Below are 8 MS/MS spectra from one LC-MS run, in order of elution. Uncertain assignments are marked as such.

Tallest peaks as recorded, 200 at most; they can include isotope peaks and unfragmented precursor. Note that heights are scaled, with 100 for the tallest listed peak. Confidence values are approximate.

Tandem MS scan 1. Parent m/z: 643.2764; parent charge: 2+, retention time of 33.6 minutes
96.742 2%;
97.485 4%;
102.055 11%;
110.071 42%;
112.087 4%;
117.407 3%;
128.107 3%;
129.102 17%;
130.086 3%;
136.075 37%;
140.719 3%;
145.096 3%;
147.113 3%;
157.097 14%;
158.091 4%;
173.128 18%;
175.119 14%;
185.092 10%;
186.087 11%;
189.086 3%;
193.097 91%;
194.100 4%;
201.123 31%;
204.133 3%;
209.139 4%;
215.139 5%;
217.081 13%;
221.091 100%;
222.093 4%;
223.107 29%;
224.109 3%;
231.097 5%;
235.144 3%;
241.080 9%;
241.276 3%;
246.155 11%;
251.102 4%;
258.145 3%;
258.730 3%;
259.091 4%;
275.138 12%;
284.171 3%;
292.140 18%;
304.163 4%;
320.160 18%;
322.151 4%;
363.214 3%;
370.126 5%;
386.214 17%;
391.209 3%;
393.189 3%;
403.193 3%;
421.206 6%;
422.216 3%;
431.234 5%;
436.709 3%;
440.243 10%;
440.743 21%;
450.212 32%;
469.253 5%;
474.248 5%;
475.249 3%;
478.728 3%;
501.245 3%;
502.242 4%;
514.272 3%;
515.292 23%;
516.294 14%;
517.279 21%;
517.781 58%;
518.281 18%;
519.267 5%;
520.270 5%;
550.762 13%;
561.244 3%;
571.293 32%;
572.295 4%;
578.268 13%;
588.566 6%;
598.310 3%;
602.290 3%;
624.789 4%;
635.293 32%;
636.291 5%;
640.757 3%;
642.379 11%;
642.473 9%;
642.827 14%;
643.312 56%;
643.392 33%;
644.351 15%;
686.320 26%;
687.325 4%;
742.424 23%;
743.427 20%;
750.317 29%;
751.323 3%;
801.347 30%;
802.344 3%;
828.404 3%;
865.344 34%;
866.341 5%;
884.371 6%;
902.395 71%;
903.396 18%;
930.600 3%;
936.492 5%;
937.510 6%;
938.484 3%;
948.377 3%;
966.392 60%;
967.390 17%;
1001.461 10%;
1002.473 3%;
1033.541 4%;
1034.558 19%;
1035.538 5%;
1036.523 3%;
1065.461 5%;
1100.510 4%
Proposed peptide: GYVTDDGQGM[Oxidation]GR[Methyl]
Estimated confidence: 40%
Close rivals: something else - 60%
Annotation:
m/z 136.075: imm. Y
m/z 193.097: a2
m/z 194.100: a2+i
m/z 221.091: b2
m/z 222.093: b2+i
m/z 246.155: y2
m/z 320.160: b3
m/z 386.214: y4-64
m/z 393.189: y3
m/z 403.193: b4-18
m/z 421.206: b4
m/z 450.212: y4
m/z 514.272: y5-64
m/z 561.244: y5-17
m/z 571.293: y6-64
m/z 572.295: y6-64+i
m/z 578.268: y5
m/z 635.293: y6
m/z 636.291: y6+i
m/z 686.320: y7-64
m/z 687.325: y7-64+i
m/z 750.317: y7
m/z 751.323: y7+i
m/z 801.347: y8-64
m/z 802.344: y8-64+i
m/z 865.344: y8
m/z 866.341: y8+i
m/z 902.395: y9-64
m/z 903.396: y9-64+i
m/z 948.377: y9-18
m/z 966.392: y9
m/z 967.390: y9+i
m/z 1001.461: y10-64
m/z 1002.473: y10-64+i
m/z 1065.461: y10

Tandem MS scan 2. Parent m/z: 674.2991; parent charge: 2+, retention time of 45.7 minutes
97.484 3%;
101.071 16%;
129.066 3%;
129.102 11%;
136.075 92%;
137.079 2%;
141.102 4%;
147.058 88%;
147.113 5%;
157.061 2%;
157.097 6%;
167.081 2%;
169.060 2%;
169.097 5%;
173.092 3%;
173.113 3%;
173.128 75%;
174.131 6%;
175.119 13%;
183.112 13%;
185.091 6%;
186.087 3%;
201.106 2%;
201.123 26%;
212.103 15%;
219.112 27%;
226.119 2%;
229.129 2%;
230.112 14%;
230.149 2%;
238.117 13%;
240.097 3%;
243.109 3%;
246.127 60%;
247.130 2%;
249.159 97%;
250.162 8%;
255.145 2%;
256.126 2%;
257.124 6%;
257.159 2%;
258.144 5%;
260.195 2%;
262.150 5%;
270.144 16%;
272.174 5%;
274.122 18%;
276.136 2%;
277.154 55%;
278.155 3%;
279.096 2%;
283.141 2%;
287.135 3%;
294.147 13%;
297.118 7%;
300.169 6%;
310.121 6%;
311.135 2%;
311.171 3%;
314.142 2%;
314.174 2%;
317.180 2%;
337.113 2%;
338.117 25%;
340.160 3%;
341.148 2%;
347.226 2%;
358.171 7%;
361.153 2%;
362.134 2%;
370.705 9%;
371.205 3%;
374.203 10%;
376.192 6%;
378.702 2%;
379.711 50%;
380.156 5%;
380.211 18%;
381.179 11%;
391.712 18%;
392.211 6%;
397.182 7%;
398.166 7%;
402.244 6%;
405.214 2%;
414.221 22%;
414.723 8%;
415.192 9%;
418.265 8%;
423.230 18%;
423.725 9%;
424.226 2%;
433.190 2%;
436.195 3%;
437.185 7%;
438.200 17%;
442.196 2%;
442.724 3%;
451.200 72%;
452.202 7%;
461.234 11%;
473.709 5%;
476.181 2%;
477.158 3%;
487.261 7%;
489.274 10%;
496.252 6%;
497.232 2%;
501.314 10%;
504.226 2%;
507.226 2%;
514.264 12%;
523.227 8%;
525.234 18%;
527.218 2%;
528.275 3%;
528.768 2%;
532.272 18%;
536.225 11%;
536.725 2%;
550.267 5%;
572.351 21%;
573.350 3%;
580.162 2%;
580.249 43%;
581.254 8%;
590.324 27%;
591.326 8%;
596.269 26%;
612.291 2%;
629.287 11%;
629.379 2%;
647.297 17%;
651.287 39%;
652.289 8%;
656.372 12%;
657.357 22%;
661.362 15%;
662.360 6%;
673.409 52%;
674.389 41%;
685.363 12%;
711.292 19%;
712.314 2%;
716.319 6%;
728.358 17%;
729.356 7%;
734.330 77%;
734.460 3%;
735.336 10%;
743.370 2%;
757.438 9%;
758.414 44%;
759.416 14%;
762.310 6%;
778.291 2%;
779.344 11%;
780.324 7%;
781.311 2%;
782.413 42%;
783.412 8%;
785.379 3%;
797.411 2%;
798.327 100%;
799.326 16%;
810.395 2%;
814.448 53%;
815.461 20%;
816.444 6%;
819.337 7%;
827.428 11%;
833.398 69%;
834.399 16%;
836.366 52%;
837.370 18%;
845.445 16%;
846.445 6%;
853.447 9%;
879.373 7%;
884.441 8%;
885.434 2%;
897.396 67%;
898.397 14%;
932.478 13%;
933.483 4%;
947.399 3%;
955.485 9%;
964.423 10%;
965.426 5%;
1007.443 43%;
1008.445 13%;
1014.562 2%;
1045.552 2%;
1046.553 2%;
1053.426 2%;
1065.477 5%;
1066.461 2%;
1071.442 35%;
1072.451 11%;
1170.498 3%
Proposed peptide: unassigned

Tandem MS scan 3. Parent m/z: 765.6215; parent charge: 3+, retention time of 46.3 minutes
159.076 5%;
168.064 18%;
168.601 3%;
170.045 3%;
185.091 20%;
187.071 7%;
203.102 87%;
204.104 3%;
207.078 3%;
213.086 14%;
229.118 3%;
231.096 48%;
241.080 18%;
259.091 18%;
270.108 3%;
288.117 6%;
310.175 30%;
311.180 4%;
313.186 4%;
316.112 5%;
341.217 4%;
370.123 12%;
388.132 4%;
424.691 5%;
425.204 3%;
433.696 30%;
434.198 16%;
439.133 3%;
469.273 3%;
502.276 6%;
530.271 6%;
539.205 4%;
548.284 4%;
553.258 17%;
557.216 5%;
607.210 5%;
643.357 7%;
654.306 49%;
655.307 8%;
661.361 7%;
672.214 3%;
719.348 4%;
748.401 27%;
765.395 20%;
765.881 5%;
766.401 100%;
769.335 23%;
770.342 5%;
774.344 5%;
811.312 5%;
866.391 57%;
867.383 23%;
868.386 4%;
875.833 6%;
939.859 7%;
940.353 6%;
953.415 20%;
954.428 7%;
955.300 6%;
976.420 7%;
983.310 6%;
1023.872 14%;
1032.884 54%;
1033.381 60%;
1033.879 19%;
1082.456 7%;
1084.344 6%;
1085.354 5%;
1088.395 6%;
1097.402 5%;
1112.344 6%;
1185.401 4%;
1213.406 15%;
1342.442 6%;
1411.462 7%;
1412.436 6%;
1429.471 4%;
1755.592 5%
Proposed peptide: TEGEEEEEEEESPDTGGEYK plus a sodium ion in place of a proton (+21.982 Da), site not determined
Estimated confidence: 90%
Close rivals: none found
Annotation:
m/z 159.076: int(TG)
m/z 185.091: int(SP)
m/z 187.071: int(EG)
m/z 203.102: a2
m/z 204.104: a2+i
m/z 213.086: b2-18
m/z 231.096: b2
m/z 241.080: int(EE-18)
m/z 259.091: int(EE)
m/z 270.108: b3-18
m/z 288.117: b3
m/z 310.175: y2
m/z 311.180: y2+i
m/z 316.112: int(EGE)
m/z 370.123: int(EEE-18)
m/z 388.132: int(EEE)
m/z 424.691: y8-18(2+)
m/z 433.696: y8(2+)
m/z 434.198: y8(2+)+i
m/z 553.258: y5
m/z 557.216: int(PDTGGE)
m/z 654.306: y6
m/z 655.307: y6+i
m/z 769.335: y7
m/z 770.342: y7+i
m/z 866.391: y8
m/z 939.859: y16(2+)
m/z 940.353: y16(2+)+i
m/z 953.415: y9
m/z 955.300: b8
m/z 1023.872: y18-18(2+)
m/z 1032.884: y18(2+)
m/z 1033.381: y18(2+)+i
m/z 1033.879: y18(2+)+2i
m/z 1082.456: y10
m/z 1084.344: b9
m/z 1085.354: b9+i
m/z 1088.395: y19-18(2+)
m/z 1097.402: y19(2+)
m/z 1185.401: a10
m/z 1213.406: b10
m/z 1342.442: b11
m/z 1411.462: b12-18
m/z 1429.471: b12

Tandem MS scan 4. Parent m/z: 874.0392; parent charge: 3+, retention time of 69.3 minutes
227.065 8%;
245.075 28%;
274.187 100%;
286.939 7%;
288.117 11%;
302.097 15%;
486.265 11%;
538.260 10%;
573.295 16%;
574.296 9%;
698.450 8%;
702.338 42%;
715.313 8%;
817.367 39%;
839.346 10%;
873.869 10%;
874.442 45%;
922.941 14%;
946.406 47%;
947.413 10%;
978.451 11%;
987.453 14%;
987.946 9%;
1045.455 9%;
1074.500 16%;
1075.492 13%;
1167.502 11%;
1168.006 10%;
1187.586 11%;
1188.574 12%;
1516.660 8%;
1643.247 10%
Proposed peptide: TGEDEDEEDNDALLKEN[Deamidated]ESPDVR
Estimated confidence: 99%
Close rivals: none found
Annotation:
m/z 227.065: int(ED-18)
m/z 245.075: int(ED)
m/z 274.187: y2
m/z 288.117: b3
m/z 302.097: int(GED)
m/z 486.265: y4
m/z 573.295: y5
m/z 574.296: y5+i
m/z 702.338: y6
m/z 817.367: y7
m/z 946.406: y8
m/z 947.413: y8+i
m/z 978.451: y17-18(2+)
m/z 987.453: y17(2+)
m/z 987.946: y17(2+)+i
m/z 1074.500: y9
m/z 1187.586: y10

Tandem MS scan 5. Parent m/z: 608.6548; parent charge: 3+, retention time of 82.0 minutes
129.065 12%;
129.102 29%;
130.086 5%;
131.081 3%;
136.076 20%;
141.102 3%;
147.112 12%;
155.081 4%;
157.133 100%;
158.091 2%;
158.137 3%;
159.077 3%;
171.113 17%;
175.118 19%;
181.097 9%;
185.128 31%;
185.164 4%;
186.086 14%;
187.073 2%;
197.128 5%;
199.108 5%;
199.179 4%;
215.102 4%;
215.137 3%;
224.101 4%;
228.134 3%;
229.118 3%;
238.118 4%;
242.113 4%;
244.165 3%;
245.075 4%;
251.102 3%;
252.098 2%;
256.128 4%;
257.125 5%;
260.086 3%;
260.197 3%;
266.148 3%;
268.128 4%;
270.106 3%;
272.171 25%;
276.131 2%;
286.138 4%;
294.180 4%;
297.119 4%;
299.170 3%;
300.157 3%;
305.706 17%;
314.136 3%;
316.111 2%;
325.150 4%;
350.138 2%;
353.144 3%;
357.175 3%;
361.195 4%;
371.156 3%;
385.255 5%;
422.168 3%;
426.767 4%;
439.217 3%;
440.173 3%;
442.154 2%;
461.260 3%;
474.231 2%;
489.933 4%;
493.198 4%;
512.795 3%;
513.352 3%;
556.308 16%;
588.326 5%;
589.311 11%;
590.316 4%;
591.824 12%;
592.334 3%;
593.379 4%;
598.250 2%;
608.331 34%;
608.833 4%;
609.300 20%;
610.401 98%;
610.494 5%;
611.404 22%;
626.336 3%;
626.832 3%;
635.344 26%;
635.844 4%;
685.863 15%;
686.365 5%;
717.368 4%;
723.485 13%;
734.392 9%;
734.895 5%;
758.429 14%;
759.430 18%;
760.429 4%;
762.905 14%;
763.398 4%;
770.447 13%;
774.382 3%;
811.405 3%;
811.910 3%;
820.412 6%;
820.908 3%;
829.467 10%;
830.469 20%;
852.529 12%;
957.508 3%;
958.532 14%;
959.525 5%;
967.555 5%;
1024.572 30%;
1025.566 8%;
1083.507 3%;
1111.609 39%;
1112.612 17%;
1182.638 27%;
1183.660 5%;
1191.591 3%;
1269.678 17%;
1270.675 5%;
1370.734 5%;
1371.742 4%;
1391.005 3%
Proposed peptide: AIN[Deamidated]GPTSASGDEIPKLPR
Estimated confidence: 99%
Close rivals: none found
Annotation:
m/z 131.081: int(SA-28)
m/z 155.081: int(GP)
m/z 157.133: a2
m/z 158.091: y1-17
m/z 158.137: a2+i
m/z 159.077: int(SA)
m/z 171.113: int(PT-28)
m/z 175.118: y1
m/z 181.097: int(PT-18)
m/z 185.128: b2
m/z 199.108: int(PT)
m/z 229.118: int(IN[Deamidated])
m/z 238.118: int(GPT-18)
m/z 245.075: int(DE)
m/z 256.128: int(GPT)
m/z 260.086: int(SGD)
m/z 270.106: int(N[Deamidated]GP)
m/z 272.171: y2
m/z 286.138: int(IN[Deamidated]G)
m/z 300.157: b3
m/z 305.706: y5(2+)
m/z 357.175: b4
m/z 371.156: int(N[Deamidated]GPT)
m/z 385.255: y3
m/z 426.767: y7(2+)
m/z 512.795: y9(2+)
m/z 513.352: y4
m/z 556.308: y10(2+)
m/z 591.824: y11(2+)
m/z 593.379: y5-17
m/z 610.401: y5
m/z 611.404: y5+i
m/z 626.336: y12-18(2+)
m/z 626.832: y12-18(2+)+i
m/z 635.344: y12(2+)
m/z 635.844: y12(2+)+i
m/z 685.863: y13(2+)
m/z 686.365: y13(2+)+i
m/z 723.485: y6
m/z 734.392: y14(2+)
m/z 734.895: y14(2+)+i
m/z 762.905: y15(2+)
m/z 811.405: y16-18(2+)
m/z 811.910: y16-18(2+)+i
m/z 820.412: y16(2+)
m/z 820.908: y16(2+)+i
m/z 852.529: y7
m/z 967.555: y8
m/z 1024.572: y9
m/z 1111.609: y10
m/z 1112.612: y10+i
m/z 1182.638: y11
m/z 1269.678: y12
m/z 1270.675: y12+i
m/z 1370.734: y13
m/z 1371.742: y13+i

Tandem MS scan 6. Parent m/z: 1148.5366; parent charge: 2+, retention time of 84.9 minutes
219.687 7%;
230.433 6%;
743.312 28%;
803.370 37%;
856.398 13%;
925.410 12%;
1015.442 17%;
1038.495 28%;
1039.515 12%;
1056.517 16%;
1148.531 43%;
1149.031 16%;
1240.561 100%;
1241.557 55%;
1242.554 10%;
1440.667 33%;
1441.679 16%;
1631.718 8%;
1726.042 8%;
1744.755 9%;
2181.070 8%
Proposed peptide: FEGSQGHISIPQPDC[Carbamidomethyl]PE[Methyl]EVR
Estimated confidence: 20%
Close rivals: FEGSQGHISIPQPDC[Carbamidomethyl]PEE[Methyl]VR - 20%; something else - 60%
Annotation (top candidate):
m/z 743.312: b7
m/z 803.370: y6
m/z 856.398: b8
m/z 925.410: b9-18
m/z 1015.442: y8
m/z 1038.495: b10-18
m/z 1056.517: b10
m/z 1148.531: parent(2+)
m/z 1149.031: parent(2+)+i
m/z 1240.561: y10
m/z 1241.557: y10+i
m/z 1242.554: y10+2i
m/z 1440.667: y12
m/z 1441.679: y12+i

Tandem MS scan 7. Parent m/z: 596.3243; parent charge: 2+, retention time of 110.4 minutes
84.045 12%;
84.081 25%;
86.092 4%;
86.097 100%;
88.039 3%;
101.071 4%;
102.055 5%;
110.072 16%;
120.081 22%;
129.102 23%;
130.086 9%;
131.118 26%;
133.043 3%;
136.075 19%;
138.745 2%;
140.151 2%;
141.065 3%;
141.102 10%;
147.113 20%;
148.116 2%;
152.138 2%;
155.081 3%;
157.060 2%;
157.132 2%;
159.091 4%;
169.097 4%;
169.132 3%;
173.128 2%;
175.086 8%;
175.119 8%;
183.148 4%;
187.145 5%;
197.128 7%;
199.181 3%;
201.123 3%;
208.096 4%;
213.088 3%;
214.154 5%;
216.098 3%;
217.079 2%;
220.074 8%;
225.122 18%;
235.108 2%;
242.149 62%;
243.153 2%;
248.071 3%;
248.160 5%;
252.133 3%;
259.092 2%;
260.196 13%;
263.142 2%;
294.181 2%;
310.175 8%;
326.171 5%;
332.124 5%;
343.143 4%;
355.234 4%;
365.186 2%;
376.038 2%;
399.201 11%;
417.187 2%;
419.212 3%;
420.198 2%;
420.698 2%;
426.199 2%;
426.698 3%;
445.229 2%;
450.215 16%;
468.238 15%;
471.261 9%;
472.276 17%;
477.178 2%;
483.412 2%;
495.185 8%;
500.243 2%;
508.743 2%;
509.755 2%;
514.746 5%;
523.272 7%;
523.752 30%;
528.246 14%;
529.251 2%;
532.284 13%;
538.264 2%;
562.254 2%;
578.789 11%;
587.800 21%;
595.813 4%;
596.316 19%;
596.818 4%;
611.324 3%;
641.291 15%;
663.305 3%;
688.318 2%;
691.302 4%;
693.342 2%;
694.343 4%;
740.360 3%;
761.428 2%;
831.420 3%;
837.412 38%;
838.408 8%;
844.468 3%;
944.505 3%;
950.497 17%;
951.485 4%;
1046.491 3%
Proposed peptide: LQLPVW[Oxidation]EYK
Estimated confidence: 70%
Close rivals: something else - 30%
Annotation:
m/z 84.045: imm. E-18
m/z 84.081: imm. K-17
m/z 86.097: imm. L/I
m/z 101.071: imm. Q
m/z 102.055: imm. E
m/z 129.102: y1-18
m/z 130.086: y1-17
m/z 136.075: imm. Y
m/z 147.113: y1
m/z 148.116: y1+i
m/z 159.091: imm. W
m/z 169.132: int(PV-28)
m/z 197.128: int(PV)
m/z 214.154: a2
m/z 225.122: b2-17
m/z 242.149: b2
m/z 243.153: b2+i
m/z 310.175: y2
m/z 332.124: int(W[Oxidation]E)
m/z 355.234: b3
m/z 399.201: int(PVW[Oxidation])
m/z 419.212: y6(2+)
m/z 477.178: int(W[Oxidation]EY-18)
m/z 495.185: int(W[Oxidation]EY)
m/z 528.246: int(PVW[Oxidation]E)
m/z 529.251: int(PVW[Oxidation]E)+i
m/z 641.291: y4
m/z 740.360: y5
m/z 837.412: y6
m/z 838.408: y6+i
m/z 950.497: y7

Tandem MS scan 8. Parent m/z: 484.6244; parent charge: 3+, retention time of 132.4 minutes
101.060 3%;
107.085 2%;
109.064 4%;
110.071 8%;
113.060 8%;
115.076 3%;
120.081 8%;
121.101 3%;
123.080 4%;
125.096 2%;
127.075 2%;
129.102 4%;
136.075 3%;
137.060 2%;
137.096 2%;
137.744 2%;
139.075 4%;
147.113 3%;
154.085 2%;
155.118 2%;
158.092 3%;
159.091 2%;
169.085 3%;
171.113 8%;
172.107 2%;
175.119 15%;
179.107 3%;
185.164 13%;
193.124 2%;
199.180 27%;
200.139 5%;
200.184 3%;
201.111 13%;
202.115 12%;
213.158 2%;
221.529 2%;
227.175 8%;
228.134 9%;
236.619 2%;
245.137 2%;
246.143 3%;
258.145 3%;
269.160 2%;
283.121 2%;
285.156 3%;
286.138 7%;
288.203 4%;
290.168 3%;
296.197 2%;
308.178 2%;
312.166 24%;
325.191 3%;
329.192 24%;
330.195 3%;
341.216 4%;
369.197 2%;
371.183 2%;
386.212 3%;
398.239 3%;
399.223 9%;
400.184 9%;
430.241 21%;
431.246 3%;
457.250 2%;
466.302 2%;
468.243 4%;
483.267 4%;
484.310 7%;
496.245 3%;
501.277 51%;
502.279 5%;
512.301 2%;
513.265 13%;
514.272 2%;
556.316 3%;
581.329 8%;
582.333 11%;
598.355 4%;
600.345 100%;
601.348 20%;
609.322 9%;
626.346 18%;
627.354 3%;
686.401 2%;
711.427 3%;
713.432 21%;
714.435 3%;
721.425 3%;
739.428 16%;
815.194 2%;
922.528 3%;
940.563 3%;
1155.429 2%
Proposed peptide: LLN[Deamidated]GINIIVATPGR
Estimated confidence: 70%
Close rivals: LLNGIN[Deamidated]IIVATPGR - 5%; something else - 25%
Annotation (top candidate):
m/z 158.092: y1-17
m/z 171.113: int(GI)
m/z 175.119: y1
m/z 185.164: int(IV-28)
m/z 199.180: a2
m/z 200.139: int(IN-28)
m/z 200.184: a2+i
m/z 213.158: int(IV)
m/z 227.175: b2
m/z 228.134: int(IN)
m/z 285.156: int(GIN)
m/z 286.138: int(LN[Deamidated]G)
m/z 312.166: y3-17
m/z 329.192: y3
m/z 330.195: y3+i
m/z 341.216: int(INI)
m/z 398.239: int(GINI)
m/z 399.223: b4
m/z 400.184: int(N[Deamidated]GIN)
m/z 430.241: y4
m/z 431.246: y4+i
m/z 484.310: a5
m/z 501.277: y5
m/z 502.279: y5+i
m/z 512.301: b5
m/z 582.333: y6-18
m/z 598.355: a6
m/z 600.345: y6
m/z 601.348: y6+i
m/z 609.322: b6-17
m/z 626.346: b6
m/z 627.354: b6+i
m/z 713.432: y7
m/z 714.435: y7+i
m/z 721.425: b7-18
m/z 739.428: b7
m/z 940.563: y9

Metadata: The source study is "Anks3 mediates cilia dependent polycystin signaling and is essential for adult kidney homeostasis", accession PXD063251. The sample material stems from Mus musculus. The study asks how Anks3 mediates cilia-dependent polycystin signaling in the kidney. Anks3 was immunoprecipitated from primary kidney cell cultures of an inducible Pkd1 conditional mouse line, with (Pkd1 knockout) or without (wild type) in vitro doxycycline induction, three mice each. The Anks3 interactors and phosphorylation changes were compared by label-free proteomics. Digestion: trypsin. Data acquired on Q Exactive Plus.